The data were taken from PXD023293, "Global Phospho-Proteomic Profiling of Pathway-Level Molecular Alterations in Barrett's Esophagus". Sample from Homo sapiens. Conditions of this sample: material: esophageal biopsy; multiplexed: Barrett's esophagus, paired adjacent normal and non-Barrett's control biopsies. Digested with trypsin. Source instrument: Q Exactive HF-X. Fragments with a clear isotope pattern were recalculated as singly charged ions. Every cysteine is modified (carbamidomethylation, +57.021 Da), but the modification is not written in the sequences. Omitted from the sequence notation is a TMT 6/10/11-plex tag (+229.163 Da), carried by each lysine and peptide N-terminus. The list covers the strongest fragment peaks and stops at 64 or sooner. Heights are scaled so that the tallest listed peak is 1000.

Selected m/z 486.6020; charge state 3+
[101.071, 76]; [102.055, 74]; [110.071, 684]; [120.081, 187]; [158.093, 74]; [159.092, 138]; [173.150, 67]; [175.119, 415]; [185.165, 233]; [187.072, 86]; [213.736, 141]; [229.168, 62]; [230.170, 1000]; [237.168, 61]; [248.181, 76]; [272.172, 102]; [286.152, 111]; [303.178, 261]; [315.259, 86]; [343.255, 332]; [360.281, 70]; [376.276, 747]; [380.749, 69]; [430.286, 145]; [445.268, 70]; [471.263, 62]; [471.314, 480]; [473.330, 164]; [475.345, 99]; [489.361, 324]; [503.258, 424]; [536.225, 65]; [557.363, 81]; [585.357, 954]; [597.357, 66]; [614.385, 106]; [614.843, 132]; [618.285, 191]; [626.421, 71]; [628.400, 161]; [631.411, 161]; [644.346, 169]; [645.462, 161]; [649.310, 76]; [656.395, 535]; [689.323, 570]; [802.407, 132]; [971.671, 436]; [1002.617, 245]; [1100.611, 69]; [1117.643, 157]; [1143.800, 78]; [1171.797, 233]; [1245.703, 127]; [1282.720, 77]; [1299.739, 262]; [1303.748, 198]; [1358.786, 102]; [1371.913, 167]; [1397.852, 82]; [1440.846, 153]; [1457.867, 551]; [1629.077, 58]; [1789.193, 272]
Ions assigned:
mz,ion
175.119,y1 +R
303.178,y2 +Q
503.258,y4 +AE
618.285,y5 +D
689.323,y6 +A
802.407,y7 +I
343.255,b1 +L
471.314,b2 +Q
585.357,b3 +N
656.395,b4 +A
158.093,y1-NH3
286.152,y2-NH3
315.259,a1
557.363,a3
628.400,a4
101.071,imm(Q)
102.055,imm(E)
230.170,tag ion
Possible identities: {"LQNAIADAEQR": 0.99}
Calculated mass: 1456.7837 Da | Cleavages seen: 9 of 10 | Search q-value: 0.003 | From protein: Keratin, type II cytoskeletal 5 (KRT5, P13647)